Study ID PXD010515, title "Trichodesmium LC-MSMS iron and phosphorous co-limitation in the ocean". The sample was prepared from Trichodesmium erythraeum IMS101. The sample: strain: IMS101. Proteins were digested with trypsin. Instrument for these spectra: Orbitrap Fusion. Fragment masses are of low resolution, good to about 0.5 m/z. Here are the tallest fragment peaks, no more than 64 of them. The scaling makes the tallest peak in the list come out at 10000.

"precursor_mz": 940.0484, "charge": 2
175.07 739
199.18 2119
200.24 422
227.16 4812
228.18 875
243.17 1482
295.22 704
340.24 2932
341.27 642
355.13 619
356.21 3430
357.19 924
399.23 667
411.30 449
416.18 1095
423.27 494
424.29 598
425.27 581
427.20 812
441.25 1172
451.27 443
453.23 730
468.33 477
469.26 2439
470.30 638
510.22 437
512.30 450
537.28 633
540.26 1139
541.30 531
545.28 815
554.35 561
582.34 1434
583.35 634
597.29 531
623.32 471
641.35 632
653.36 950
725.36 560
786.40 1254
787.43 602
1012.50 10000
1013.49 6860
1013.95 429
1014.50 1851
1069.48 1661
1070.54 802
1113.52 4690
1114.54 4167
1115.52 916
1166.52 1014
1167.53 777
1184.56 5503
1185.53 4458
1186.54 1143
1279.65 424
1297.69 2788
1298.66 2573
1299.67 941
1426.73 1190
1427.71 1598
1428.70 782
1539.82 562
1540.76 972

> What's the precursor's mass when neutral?
1878.082 Da, calculated as (m/z − 1.00728) × 2.

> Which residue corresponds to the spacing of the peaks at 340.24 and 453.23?
For a gap of 112.99, the match is leucine or isoleucine (L/I), with residue mass 113.08.

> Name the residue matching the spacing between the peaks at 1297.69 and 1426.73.
The spacing comes out at 129.04. That corresponds to glutamate (E), residue mass 129.04.

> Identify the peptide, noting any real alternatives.
LLILELATPEQLEQIR (confident)

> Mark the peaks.
175.07 [y(1)], 199.18 [a(2)], 227.16 [b(2)], 340.24 [b(3)], 399.23 [y(3)-NH3], 416.18 [y(3)], 453.23 [b(4)], 545.28 [y(4)], 554.35 [a(5)], 582.34 [b(5)], 583.35 [b(5) isotope], 641.35 [y(5)-NH3], 786.40 [y(6)], 787.43 [y(6) isotope], 1012.50 [y(8)], 1013.49 [y(8) isotope], 1113.52 [y(9)], 1114.54 [y(9) isotope], 1166.52 [y(10)-H2O], 1184.56 [y(10)], 1185.53 [y(10) isotope], 1279.65 [y(11)-H2O], 1297.69 [y(11)], 1298.66 [y(11) isotope], 1426.73 [y(12)], 1539.82 [y(13)]

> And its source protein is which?
Phosphoribosylaminoimidazole-succinocarboxamide synthase (purC, Q10VV0), residues 137 to 152.

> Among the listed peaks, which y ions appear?
y1, y3, y4, y6, y8, y9, y10, y11, y12 and y13.